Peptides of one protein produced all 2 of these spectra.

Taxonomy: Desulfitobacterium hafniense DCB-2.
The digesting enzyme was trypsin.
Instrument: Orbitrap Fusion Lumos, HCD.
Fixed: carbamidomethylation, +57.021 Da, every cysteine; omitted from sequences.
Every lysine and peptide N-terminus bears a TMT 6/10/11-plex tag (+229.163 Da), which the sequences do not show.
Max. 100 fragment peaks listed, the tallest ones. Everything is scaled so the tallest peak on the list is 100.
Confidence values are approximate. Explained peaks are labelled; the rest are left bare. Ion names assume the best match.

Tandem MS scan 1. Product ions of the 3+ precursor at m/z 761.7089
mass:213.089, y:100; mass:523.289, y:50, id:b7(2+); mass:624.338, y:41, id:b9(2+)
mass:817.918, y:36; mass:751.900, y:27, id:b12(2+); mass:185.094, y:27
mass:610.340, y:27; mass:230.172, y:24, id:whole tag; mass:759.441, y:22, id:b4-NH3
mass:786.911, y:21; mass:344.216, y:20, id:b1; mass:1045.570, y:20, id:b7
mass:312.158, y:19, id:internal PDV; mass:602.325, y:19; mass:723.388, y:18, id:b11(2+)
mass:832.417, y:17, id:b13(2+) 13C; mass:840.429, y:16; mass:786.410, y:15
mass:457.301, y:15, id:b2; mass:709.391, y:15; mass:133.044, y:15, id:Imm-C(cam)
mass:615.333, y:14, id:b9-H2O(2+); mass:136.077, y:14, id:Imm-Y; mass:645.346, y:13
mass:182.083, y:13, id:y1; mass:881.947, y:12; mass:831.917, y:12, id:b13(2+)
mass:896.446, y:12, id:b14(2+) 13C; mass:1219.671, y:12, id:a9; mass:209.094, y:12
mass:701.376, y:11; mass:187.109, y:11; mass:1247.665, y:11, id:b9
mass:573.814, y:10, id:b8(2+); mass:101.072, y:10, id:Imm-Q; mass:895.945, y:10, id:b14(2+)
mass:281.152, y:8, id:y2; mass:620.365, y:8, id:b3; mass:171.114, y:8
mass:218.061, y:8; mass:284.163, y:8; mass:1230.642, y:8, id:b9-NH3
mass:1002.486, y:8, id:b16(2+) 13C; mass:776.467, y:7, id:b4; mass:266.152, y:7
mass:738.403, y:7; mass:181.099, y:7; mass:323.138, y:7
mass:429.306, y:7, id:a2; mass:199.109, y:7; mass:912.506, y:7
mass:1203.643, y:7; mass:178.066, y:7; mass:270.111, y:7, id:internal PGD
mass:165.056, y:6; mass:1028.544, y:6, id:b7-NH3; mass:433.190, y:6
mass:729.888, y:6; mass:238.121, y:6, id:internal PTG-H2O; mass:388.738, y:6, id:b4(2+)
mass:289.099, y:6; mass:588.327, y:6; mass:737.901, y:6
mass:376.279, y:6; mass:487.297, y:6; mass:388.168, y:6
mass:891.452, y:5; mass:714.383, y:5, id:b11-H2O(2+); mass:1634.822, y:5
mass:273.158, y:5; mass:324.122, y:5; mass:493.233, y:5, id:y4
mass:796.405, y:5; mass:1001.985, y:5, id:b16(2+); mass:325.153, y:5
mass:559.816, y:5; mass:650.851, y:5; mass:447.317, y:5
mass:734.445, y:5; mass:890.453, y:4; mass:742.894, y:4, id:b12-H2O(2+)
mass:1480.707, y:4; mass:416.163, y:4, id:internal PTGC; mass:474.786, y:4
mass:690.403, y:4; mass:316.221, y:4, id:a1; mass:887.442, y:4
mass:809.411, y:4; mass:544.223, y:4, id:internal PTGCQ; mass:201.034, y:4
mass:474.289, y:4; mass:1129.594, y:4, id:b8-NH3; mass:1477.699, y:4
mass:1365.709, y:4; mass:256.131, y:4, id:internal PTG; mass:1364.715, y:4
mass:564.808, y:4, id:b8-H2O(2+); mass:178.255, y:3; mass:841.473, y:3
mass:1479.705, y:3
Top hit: NIYRPGDTTPTGCQPDVY
Confidence: 99%

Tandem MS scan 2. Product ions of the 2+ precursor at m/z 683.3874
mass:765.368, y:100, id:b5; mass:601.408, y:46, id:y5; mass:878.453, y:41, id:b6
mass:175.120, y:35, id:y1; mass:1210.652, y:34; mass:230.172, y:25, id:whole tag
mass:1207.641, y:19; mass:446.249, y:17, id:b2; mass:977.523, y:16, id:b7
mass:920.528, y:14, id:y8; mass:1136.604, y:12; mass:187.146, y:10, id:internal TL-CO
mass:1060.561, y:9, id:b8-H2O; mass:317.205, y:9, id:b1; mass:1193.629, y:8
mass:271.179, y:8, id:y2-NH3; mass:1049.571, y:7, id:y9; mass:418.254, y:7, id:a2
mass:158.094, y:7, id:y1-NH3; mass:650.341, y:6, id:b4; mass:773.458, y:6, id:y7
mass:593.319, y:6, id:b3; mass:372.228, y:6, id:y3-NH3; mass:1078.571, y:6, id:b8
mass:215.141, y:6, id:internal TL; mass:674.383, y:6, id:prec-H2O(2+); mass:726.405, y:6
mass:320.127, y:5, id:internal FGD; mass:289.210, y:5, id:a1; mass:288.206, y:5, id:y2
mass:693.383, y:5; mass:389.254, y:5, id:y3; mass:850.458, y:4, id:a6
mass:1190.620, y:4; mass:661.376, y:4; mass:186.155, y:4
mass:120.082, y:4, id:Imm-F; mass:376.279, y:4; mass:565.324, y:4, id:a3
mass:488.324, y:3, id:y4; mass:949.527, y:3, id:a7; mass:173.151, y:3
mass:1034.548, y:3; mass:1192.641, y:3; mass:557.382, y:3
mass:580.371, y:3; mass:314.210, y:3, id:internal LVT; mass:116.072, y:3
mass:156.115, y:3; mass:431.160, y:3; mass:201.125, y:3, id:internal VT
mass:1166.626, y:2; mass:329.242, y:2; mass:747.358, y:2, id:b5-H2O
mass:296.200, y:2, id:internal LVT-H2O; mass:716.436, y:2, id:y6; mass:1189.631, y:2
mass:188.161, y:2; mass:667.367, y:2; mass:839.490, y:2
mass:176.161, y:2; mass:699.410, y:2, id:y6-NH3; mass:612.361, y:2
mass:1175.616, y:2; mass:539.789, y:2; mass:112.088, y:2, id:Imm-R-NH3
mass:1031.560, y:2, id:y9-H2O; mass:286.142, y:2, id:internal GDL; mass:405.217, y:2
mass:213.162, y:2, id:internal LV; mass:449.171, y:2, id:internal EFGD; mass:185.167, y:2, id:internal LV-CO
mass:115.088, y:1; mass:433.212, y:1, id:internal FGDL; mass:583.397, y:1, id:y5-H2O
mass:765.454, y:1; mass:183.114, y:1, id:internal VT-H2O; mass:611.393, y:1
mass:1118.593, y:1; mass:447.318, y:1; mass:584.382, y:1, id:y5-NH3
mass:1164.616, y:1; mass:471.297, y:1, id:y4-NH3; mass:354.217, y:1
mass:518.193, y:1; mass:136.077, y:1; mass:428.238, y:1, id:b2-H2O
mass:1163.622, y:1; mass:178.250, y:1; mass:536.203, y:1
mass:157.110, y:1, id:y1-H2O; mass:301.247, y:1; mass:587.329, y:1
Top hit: SEFGDLVTLR
Confidence: 99%

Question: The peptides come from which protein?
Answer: Aldehyde oxidase and xanthine dehydrogenase molybdopterin binding (Dhaf_3146, B8G1B6).

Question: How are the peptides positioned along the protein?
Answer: SEFGDLVTLR (493-502), NIYRPGDTTPTGCQPDVY (567-584).

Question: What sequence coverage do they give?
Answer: That is 28 of 910 residues, so 3%.